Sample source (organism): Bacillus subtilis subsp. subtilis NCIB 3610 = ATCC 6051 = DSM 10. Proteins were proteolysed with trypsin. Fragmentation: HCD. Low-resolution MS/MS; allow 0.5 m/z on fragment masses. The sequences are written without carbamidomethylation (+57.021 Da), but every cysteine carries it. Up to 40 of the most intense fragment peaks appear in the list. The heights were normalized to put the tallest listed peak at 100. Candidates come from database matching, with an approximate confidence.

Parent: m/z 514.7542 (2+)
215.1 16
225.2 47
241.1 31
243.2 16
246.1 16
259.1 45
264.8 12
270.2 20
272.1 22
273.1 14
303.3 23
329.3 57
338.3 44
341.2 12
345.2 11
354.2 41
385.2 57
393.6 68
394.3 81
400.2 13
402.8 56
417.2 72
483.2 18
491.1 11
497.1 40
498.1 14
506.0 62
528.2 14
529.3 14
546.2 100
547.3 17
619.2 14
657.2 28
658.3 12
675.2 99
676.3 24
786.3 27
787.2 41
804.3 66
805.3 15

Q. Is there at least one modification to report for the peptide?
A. Yes: cyclisation to pyroglutamate on the N-terminus.

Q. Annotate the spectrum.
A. 303.3 [y2], 417.2 [y3], 546.2 [y4], 675.2 [y5], 338.3 [y5++], 804.3 [y6], 402.8 [y6++], 225.2 [b2], 354.2 [b3], 483.2 [b4], 400.2 [y3-NH3], 528.2 [y4-H2O], 657.2 [y5-H2O], 786.3 [y6-H2O], 506.0 [precursor-H2O++], 547.3 [y4 13C], 658.3 [y5-H2O 13C], 676.3 [y5 13C], 805.3 [y6 13C]

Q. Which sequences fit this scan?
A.
#1 (-17.03)-QIEEENKR: very high, 99%

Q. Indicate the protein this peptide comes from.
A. Uncharacterized protein YceH (yceH, O34833), residues 333 to 340.

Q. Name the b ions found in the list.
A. b2, b3 and b4.